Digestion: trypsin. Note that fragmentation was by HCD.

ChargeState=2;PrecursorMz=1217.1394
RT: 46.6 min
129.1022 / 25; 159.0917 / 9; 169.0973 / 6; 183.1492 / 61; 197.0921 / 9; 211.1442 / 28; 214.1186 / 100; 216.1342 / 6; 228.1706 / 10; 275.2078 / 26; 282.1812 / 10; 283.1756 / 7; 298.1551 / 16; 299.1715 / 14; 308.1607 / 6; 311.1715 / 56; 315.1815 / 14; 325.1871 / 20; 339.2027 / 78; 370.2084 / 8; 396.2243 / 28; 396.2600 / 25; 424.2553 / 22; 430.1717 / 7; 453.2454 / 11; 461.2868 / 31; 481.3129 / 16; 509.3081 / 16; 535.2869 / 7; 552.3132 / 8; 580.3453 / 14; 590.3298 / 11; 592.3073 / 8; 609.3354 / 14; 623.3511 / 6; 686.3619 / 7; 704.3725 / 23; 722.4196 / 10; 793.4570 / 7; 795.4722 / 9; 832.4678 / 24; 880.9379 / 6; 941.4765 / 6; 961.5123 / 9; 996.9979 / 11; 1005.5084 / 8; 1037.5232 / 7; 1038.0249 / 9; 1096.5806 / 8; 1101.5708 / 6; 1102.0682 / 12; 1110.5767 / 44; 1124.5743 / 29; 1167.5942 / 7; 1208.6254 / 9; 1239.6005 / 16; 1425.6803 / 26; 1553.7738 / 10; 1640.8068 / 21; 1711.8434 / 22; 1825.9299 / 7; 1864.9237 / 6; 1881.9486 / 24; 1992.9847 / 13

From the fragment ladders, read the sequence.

Precursor (2+) at m/z 1217.1394: neutral mass 2432.264 Da.

y series, read from the C-terminus, starting from water plus a proton (19.018):
y2 275.2078: +256.1900 = possibly K + K
y3 461.2868: +186.0790 = W
y4 590.3298: +129.0430 = E
y5 704.3725: +114.0427 = N
y6 832.4678: +128.0953 = K
y7 961.5123: +129.0445 = E
y8 1124.5743: +163.0620 = Y
y9 1239.6005: +115.0262 = D
y10 1425.6803: +186.0798 = W
y11 1553.7738: +128.0935 = K
y12 1640.8068: +87.0330 = S
y13 1711.8434: +71.0366 = A
y15 1881.9486: +170.1052 = maybe A + V, or G + L/I; order not shown
Subtracting the last y ion from MH+: 551.32 = an unread stretch

From the N-terminus, the b series, with one proton (1.007) as its origin:
b2 214.1186: +213.1113 = maybe G + R, or N + V; order not shown
b3 311.1715: +97.0529 = P
b4 424.2553: +113.0838 = L/I
b5 552.3132: +128.0579 = Q
b6 609.3354: +57.0222 = G
b7 722.4196: +113.0842 = L/I
b8 793.4570: +71.0374 = A

From these steps alone: [213.1113 Da]PLQGLASKWDYEKNEW[256.1900 Da]. L = Leu or Ile.

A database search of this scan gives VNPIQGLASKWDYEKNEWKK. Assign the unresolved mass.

213.1113 Da is VN, whose residues add up to 213.111.
256.1900 Da is KK, whose residues add up to 256.190.
Total: 2432.249 Da calculated, 2432.264 Da from the precursor.

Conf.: 99%
Explained peaks: {"129.1022": "y1-H2O", "159.0917": "immonium W", "183.1492": "int(PI-CO)", "197.0921": "b2-NH3", "211.1442": "int(PI)", "214.1186": "b2", "216.1342": "int(SK)", "275.2078": "y2", "283.1756": "a3", "299.1715": "int(IQG)", "311.1715": "b3", "315.1815": "int(KW)", "325.1871": "int(NPI)", "339.2027": "int(PIQ)", "370.2084": "int(QGLA)", "396.2243": "int(PIQG)", "396.2600": "a4", "424.2553": "b4", "430.1717": "int(NEW)", "453.2454": "int(NPIQ)", "461.2868": "y3", "509.3081": "int(PIQGL)", "535.2869": "b5-NH3", "552.3132": "b5", "580.3453": "int(PIQGLA)", "590.3298": "y4", "592.3073": "b6-NH3", "609.3354": "b6", "686.3619": "y5-H2O", "704.3725": "y5", "722.4196": "b7", "793.4570": "b8", "832.4678": "y6", "941.4765": "y15²⁺", "961.5123": "y7", "996.9979": "y16-NH3²⁺", "1005.5084": "y16²⁺", "1101.5708": "y18-H2O²⁺", "1102.0682": "y18-NH3²⁺", "1110.5767": "y18²⁺", "1124.5743": "y8", "1167.5942": "y19²⁺", "1208.6254": "precursor-NH3²⁺", "1239.6005": "y9", "1425.6803": "y10", "1553.7738": "y11", "1640.8068": "y12", "1711.8434": "y13", "1825.9299": "b16-H2O", "1864.9237": "y15-NH3", "1881.9486": "y15", "1992.9847": "y16-NH3"}